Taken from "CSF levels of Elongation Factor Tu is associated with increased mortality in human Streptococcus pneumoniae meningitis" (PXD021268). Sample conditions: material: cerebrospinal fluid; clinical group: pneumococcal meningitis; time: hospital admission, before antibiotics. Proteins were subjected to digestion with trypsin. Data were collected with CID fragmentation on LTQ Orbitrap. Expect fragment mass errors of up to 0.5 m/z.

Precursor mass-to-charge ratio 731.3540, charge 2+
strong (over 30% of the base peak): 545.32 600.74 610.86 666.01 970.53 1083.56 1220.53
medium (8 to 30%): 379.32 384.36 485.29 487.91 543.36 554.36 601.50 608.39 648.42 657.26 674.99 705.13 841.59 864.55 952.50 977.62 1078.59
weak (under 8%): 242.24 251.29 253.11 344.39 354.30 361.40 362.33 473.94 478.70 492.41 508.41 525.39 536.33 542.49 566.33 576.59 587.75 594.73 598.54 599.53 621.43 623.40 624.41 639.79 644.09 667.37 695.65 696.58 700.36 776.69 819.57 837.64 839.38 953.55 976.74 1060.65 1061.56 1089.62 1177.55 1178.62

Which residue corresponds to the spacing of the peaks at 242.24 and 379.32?
The interval measures 137.08 and matches histidine (H), residue mass 137.06.

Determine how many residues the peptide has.
12 residues long.

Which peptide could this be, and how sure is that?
{"LQHLENELTHDI": "99%"}

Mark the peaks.
m/z 242.24: b2
m/z 361.40: b3-H2O
m/z 379.32: b3
m/z 384.36: y3
m/z 485.29: y4
m/z 492.41: b4
m/z 542.49: y9²⁺
m/z 598.54: y5
m/z 608.39: b10²⁺
m/z 610.86: y10²⁺
m/z 621.43: b5
m/z 666.01: b11²⁺ or y11-H2O²⁺
m/z 674.99: y11²⁺
m/z 841.59: y7
m/z 864.55: b7
m/z 952.50: y8-H2O
m/z 970.53: y8
m/z 977.62: b8
m/z 1060.65: b9-H2O
m/z 1078.59: b9
m/z 1083.56: y9
m/z 1220.53: y10

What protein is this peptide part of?
Alpha-1-antitrypsin (SERPINA1, P01009), residues 284 to 295.

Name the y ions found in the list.
y3, y4, y5, y7, y8, y9, y10 and y11.

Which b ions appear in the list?
b2, b3, b4, b5, b7, b8, b9 and b10.

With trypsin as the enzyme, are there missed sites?
No.